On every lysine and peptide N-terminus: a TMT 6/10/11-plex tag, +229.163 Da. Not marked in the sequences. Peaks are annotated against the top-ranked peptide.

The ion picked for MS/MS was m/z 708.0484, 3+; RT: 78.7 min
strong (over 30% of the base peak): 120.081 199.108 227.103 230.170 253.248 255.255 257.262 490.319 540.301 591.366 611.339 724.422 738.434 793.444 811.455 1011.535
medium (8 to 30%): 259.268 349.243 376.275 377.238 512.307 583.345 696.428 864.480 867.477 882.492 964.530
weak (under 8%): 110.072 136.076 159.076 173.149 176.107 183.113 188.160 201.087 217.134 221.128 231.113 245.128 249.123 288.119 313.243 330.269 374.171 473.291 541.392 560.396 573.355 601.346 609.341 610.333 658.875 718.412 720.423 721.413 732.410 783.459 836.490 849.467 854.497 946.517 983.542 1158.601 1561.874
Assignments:
376.275	y1
490.319	y2
591.366	y3
738.434	y4
867.477	y5
964.530	y6
377.238	b1
540.301	b2
611.339	b3
724.422	b4
811.455	b5
882.492	b6
1011.535	b7
1158.601	b8
473.291	y2-17
573.355	y3-18
720.423	y4-18
721.413	y4-17
849.467	y5-18
946.517	y6-18
793.444	b5-18
864.480	b6-18
349.243	a1
512.307	a2
583.345	a3
696.428	a4
783.459	a5
854.497	a6
983.542	a7
159.076	int SA
199.108	int PE-28
201.087	int AE
217.134	int FP-28
221.128	int FT-28
227.103	int PE
231.113	int FT-18
245.128	int FP
249.123	int FT
288.119	int SAE
374.171	int EFP
120.081	Imm-F
136.076	Imm-Y
230.170	cleaved tag
Possible identities:
1. FYAISAEFPEFTNK (confidence 99%)
Mods: only the fixed ones; Calculated monoisotopic mass: 2121.1188 Da; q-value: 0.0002; Protein match: Calreticulin (KIW84_064128, A0A9D4WAS3); Protein positions: 79-92; Organism: Pisum sativum; Observed mass: 2121.123 Da

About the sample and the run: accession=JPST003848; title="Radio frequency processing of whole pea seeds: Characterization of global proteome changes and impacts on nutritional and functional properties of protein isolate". The sample material stems from Lathyrus oleraceus subsp. oleraceus. Proteolysis was carried out with trypsin. Data acquired on Q Exactive.